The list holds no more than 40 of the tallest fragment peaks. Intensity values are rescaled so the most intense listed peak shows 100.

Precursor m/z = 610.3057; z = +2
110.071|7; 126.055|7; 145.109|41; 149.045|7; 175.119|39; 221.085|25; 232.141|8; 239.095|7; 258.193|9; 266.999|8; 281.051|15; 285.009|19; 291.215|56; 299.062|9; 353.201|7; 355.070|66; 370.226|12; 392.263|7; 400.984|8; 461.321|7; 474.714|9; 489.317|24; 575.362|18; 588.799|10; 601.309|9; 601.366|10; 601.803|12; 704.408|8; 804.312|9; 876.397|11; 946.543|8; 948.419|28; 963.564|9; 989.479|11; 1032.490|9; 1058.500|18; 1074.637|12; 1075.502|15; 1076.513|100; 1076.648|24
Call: [iTRAQ4plex]-GDTEQEIQR
Match confidence: 0.30
Runners-up: none
Ion assignments:
145.109: tag ion
175.119: y1+
601.309: parent-H2O++
601.803: parent-NH3++

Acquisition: Species: Mus musculus. Recorded for this sample: material: sperm; itraq mix: Cmtm4 knockout and wild type. Enzyme used for proteolysis: trypsin. Data were collected on Q Exactive.